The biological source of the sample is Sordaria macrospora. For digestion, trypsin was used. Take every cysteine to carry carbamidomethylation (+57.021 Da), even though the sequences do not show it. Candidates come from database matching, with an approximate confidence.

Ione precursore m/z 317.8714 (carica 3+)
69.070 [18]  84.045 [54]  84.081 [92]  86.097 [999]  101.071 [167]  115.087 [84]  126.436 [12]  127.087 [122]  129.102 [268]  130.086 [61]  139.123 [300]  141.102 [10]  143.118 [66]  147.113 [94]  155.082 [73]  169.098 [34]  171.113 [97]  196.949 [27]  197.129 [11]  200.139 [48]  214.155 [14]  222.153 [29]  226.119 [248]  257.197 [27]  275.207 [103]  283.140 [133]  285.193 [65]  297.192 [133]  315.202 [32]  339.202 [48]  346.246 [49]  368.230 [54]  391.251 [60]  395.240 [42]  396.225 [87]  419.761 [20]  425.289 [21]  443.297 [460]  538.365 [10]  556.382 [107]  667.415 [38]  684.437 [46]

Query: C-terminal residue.
That is lysine (K).

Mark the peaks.
y1: 147.113
y2: 275.207
y3: 346.246
y4: 443.297
y4²⁺: 222.153
y5: 556.382
y6: 684.437
y7²⁺: 391.251
y8²⁺: 419.761
b2: 171.113
b4: 396.225
y1-H2O: 129.102
y1-NH3: 130.086
y2-H2O: 257.197
y4-H2O: 425.289
y6-NH3: 667.415
a2: 143.118
a4: 368.230
int GP-CO: 127.087
int PA-CO: 141.102
int GP: 155.082
int PA: 169.098
int AK: 200.139
int PQ: 226.119
int GPQ: 283.140
int PAK: 297.192
int PQI: 339.202
imm Q-NH3: 84.045
imm K-NH3: 84.081
imm L/I: 86.097
imm Q: 101.071

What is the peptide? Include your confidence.
LGPQIPAKK (99%)

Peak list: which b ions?
b2 and b4.

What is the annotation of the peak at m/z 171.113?
m/z 171.113 is due to b2, that is, the first 2 residues (LG), charge 1+.

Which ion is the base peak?
You are looking at imm L/I at m/z 86.097, which corresponds to the immonium ion of leucine or isoleucine.